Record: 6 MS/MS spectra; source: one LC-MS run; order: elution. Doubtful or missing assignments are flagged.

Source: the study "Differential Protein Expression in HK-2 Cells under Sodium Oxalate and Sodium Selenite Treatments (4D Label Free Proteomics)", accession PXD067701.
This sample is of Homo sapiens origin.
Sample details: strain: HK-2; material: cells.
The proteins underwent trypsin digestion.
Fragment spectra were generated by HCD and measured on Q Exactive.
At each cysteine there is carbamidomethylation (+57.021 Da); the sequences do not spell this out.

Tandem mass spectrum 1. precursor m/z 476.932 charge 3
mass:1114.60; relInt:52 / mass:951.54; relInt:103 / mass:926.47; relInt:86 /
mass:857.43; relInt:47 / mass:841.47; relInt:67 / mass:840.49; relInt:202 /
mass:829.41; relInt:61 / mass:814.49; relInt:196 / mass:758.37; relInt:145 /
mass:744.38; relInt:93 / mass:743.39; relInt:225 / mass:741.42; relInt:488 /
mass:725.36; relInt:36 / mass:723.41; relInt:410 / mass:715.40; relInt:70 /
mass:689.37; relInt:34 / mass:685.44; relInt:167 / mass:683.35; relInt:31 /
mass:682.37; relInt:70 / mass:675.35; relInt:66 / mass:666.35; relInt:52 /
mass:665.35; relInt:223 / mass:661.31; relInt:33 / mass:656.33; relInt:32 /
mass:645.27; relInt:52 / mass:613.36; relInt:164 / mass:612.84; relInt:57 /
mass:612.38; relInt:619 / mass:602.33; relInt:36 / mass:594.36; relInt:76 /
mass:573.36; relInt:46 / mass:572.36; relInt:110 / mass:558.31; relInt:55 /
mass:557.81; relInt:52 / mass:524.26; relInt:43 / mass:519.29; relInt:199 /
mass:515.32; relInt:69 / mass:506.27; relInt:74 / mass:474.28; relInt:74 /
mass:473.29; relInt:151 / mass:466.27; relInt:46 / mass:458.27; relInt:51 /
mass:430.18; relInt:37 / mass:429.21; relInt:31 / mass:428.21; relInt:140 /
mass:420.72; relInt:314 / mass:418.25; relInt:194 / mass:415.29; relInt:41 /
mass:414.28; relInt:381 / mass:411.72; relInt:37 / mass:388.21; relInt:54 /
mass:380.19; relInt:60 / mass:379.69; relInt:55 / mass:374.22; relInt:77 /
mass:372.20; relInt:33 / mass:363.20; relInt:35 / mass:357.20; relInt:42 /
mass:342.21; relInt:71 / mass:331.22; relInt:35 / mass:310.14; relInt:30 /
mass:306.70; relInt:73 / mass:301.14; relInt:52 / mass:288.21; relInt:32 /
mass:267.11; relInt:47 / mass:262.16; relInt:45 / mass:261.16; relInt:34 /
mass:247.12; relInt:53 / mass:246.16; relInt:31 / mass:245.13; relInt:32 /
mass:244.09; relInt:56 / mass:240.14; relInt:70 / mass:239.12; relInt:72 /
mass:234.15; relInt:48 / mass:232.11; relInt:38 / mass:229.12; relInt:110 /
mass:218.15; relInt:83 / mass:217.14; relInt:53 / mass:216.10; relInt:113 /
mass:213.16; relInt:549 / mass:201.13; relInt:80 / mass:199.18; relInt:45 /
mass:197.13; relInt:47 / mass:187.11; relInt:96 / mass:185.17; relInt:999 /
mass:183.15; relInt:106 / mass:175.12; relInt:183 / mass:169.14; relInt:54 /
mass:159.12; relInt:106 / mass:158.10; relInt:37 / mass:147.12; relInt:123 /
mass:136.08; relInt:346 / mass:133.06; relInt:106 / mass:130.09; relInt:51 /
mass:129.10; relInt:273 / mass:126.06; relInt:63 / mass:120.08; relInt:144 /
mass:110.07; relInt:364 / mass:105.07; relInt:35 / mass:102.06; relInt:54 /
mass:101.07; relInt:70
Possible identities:
1. VSQYHELVVQAR, probability 0.99
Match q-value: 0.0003
Organism: Homo sapiens
Peaks accounted for: 101.07 immonium Q; 102.06 immonium E; 110.07 immonium H; 136.08 immonium Y; 158.10 y1-NH3; 159.12 a2; 175.12 y1; 187.11 b2; 246.16 y2; 357.20 y3-NH3; 374.22 y3; 473.29 y4; 557.81 y9++; 558.31 y9++ 13C; 572.36 y5; 612.84 y10-H2O++; 665.35 y11++; 685.44 y6; 814.49 y7; 857.43 b7; 951.54 y8; 1114.60 y9

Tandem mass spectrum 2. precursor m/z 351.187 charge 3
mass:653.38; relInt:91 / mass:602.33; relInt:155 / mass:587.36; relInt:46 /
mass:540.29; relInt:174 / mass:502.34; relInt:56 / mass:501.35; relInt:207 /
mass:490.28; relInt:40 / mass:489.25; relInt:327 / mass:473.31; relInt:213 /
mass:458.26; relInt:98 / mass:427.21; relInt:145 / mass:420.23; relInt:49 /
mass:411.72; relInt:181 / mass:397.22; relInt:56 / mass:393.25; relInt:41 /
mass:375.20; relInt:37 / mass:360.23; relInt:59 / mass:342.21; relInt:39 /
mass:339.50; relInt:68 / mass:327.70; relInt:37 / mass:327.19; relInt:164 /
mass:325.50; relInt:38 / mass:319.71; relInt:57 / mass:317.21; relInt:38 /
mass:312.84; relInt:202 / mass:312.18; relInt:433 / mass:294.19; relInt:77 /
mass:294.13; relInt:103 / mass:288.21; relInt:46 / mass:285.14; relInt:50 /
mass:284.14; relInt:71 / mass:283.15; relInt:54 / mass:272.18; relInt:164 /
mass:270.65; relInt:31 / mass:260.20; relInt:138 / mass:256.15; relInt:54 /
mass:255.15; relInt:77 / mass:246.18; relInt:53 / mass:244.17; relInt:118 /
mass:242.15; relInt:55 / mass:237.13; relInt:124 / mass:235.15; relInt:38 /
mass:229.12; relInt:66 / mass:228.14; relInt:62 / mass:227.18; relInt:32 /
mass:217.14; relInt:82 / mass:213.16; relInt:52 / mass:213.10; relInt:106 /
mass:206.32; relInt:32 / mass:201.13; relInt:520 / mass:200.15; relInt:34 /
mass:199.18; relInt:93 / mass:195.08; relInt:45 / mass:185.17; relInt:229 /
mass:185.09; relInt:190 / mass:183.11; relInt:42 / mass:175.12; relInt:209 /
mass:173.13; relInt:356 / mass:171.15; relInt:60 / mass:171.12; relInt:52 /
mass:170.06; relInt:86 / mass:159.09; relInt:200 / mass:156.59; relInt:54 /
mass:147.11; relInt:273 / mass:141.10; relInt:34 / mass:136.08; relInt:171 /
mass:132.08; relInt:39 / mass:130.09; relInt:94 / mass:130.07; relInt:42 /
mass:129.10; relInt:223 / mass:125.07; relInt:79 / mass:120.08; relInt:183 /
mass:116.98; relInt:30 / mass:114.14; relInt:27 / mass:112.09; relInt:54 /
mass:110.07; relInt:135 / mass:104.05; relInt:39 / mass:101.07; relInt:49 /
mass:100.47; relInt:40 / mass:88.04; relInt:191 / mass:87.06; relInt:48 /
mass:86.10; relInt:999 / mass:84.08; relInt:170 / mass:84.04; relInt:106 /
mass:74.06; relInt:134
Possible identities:
1. DPWLLDHR, probability 0.99
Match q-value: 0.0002
Peaks accounted for: 86.10 immonium L/I; 88.04 a1; 110.07 immonium H; 112.09 immonium R-NH3; 156.59 y2++; 159.09 immonium W; 175.12 y1; 185.09 a2; 195.08 b2-H2O; 270.65 y4++; 312.18 y2; 312.84 y7+++; 327.19 y5++; 342.21 int(LLD); 411.72 y6-NH3++; 420.23 y6++; 427.21 y3; 540.29 y4; 653.38 y5

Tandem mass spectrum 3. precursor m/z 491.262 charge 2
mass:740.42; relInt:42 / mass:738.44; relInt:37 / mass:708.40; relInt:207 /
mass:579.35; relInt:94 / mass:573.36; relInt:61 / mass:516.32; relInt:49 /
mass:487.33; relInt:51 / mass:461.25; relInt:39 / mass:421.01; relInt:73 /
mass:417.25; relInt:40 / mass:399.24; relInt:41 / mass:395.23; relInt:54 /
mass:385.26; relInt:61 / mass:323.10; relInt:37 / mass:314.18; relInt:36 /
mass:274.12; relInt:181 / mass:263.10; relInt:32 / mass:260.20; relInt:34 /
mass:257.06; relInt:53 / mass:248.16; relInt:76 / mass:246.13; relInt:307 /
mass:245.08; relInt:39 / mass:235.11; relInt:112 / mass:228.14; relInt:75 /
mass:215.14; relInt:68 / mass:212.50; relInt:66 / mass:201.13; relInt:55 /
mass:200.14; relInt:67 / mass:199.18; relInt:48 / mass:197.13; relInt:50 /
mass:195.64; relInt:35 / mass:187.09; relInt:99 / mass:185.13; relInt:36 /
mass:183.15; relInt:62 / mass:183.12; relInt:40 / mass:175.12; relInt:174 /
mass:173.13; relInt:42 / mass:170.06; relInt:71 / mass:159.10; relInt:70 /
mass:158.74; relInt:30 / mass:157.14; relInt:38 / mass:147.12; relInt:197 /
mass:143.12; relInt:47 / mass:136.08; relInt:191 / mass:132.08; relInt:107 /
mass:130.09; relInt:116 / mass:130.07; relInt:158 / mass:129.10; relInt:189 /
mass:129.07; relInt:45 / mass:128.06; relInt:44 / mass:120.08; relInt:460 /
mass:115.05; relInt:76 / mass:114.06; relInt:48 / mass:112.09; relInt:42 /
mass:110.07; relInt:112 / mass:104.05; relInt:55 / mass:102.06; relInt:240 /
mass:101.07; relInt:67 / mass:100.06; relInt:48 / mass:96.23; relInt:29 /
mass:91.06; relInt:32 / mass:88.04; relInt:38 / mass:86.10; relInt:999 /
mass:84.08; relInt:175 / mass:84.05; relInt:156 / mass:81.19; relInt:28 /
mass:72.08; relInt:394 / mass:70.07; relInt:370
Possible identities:
1. SWEALFTK, probability 0.70
2. other, probability 0.30
Peaks accounted for: 84.05 immonium E-H2O; 84.08 immonium K-NH3; 86.10 immonium L/I; 102.06 immonium E; 120.08 immonium F; 129.10 y1-H2O; 130.09 y1-NH3; 147.12 y1; 159.10 immonium W; 246.13 a2; 248.16 y2; 274.12 b2; 314.18 int(EAL); 395.23 y3; 461.25 int(EALF); 708.40 y6

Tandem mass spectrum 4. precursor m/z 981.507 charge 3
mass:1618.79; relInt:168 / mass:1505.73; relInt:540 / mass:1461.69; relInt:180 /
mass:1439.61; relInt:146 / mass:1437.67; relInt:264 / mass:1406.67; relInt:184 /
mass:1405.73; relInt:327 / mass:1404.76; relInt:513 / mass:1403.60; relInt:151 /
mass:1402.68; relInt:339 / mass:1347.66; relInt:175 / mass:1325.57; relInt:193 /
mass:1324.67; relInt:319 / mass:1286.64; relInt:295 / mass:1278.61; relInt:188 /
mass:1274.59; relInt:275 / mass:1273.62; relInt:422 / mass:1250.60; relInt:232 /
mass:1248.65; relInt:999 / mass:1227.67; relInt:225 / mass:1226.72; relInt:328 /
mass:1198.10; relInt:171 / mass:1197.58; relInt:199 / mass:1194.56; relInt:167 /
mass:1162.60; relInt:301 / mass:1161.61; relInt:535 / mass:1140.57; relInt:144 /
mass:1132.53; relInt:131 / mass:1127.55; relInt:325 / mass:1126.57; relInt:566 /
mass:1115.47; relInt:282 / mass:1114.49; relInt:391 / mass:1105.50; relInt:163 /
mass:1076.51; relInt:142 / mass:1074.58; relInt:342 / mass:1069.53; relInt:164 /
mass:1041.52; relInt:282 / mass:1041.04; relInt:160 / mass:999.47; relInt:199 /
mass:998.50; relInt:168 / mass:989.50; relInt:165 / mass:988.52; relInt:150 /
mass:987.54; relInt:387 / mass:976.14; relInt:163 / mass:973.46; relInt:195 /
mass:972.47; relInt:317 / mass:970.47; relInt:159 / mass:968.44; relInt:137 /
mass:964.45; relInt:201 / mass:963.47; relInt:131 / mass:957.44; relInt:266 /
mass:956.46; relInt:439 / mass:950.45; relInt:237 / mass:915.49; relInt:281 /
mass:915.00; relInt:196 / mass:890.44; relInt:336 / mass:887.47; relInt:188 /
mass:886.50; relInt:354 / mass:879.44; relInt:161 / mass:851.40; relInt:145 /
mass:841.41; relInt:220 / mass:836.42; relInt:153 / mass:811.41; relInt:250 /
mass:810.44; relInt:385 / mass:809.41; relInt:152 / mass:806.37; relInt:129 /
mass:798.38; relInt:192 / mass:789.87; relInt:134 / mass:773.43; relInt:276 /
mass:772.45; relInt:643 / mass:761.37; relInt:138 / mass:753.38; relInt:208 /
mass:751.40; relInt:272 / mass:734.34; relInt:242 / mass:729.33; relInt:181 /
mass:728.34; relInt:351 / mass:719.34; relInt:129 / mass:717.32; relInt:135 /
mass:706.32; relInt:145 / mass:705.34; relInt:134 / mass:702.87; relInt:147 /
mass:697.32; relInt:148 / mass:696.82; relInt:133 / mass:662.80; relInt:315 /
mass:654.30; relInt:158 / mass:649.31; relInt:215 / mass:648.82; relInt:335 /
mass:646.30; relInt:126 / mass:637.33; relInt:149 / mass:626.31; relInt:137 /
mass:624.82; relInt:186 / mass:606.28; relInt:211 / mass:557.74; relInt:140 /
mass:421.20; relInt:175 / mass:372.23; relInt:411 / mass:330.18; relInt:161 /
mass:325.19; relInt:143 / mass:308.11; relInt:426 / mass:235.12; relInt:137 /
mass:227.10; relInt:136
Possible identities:
1. FCLQNAQHDPLLTGVSSSTNPFRPQK, probability 0.99
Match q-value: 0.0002
Peaks accounted for: 308.11 b2; 372.23 y3; 421.20 b3; 557.74 b9++; 606.28 b10++; 624.82 y11++; 654.30 b11-NH3++; 662.80 b11++; 702.87 y13++; 719.34 b12++; 734.34 b6; 753.38 y14++; 761.37 b13-NH3++; 772.45 y6; 789.87 b14-NH3++; 798.38 b14++; 886.50 y7; 915.00 y17++; 987.54 y8; 999.47 b8; 1041.04 y19++; 1074.58 y9; 1114.49 b9; 1140.57 y21++; 1161.61 y10; 1248.65 y11; 1437.67 b12

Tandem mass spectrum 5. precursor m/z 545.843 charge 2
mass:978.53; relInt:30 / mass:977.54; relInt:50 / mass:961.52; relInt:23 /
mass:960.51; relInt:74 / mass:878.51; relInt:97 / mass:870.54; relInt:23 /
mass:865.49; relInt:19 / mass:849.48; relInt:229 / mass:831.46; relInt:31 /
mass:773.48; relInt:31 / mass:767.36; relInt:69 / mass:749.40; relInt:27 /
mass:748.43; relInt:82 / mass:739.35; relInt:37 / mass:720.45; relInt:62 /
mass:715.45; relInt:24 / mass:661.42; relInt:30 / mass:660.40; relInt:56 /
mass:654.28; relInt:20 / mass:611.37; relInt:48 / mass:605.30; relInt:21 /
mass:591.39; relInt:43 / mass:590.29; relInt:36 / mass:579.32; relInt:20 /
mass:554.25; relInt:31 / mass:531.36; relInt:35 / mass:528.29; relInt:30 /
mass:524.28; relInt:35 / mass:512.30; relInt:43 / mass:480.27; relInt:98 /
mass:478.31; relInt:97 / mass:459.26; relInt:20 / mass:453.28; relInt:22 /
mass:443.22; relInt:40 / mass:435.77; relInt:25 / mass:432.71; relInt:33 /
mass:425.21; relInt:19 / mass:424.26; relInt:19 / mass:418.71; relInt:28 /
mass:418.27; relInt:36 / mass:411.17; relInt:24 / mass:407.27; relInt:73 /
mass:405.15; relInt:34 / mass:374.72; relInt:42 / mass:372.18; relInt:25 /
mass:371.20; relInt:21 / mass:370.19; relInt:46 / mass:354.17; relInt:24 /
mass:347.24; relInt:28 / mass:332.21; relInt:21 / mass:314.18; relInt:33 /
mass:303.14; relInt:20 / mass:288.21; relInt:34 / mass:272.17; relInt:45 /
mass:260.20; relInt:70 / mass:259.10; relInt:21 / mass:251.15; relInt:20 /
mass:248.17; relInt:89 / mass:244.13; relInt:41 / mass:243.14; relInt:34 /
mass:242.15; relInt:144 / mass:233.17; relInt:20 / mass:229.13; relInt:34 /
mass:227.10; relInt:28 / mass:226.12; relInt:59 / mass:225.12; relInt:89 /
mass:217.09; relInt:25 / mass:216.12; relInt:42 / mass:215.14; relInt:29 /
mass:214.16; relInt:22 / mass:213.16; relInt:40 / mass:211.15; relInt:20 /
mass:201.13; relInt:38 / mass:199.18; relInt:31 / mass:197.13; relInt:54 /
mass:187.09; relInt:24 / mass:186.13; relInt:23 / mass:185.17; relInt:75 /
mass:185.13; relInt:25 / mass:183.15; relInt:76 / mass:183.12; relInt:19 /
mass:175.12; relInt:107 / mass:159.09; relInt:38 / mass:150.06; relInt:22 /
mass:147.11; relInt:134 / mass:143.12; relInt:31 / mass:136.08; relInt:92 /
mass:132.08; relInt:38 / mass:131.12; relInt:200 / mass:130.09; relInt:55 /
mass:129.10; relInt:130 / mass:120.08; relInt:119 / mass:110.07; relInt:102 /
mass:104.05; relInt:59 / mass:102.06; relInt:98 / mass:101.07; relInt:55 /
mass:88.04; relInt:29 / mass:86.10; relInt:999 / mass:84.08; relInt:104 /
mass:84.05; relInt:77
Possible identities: no reliable match

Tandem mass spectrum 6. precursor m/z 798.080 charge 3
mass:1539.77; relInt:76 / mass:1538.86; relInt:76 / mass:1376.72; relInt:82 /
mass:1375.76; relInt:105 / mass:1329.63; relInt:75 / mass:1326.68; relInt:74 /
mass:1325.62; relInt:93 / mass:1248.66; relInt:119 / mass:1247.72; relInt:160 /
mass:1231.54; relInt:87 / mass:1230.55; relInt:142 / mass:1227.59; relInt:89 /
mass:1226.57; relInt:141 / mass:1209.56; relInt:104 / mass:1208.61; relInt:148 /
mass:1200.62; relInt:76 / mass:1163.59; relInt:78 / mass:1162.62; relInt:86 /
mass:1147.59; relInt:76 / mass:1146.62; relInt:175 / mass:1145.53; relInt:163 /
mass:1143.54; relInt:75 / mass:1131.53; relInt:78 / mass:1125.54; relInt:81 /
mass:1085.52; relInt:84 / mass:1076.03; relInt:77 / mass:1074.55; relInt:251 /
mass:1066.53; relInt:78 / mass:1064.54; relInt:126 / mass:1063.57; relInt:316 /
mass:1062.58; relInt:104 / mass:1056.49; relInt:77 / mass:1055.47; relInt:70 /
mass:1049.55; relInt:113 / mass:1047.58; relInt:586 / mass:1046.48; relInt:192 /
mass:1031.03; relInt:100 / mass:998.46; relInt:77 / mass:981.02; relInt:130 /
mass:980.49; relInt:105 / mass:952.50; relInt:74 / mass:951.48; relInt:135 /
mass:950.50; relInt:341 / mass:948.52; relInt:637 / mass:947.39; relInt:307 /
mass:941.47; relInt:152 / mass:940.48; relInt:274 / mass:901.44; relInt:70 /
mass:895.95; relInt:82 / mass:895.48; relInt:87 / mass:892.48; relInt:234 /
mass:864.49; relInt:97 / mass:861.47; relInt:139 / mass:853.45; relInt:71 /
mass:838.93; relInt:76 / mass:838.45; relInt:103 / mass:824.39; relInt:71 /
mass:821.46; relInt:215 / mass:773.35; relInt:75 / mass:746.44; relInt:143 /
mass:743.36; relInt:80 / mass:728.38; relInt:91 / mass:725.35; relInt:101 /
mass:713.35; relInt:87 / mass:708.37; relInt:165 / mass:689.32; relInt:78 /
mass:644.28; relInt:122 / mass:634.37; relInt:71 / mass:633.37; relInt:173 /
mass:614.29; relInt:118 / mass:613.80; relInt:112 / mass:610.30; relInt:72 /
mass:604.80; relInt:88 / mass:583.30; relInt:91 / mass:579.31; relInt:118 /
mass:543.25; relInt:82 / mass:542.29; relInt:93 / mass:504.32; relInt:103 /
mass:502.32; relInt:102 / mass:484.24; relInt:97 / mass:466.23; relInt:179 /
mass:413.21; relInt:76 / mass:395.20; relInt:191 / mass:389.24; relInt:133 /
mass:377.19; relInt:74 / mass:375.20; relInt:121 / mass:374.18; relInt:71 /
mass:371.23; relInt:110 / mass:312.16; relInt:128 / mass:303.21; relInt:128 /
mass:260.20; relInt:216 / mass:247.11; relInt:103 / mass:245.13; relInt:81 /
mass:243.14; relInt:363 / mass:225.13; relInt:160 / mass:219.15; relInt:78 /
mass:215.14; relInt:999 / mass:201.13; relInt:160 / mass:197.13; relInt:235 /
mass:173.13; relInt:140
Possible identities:
1. IAPPGNYDTSDVVLELEFEGVK, probability 0.90
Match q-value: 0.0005
Organism: Homo sapiens
Peaks accounted for: 303.21 y3; 579.31 y5; 708.37 y6; 713.35 b7; 821.46 y7; 950.50 y8; 998.46 b10-H2O; 1063.57 y9; 1131.53 y21-NH3++; 1162.62 y10; 1230.55 b12; 1329.63 b13; 1376.72 y12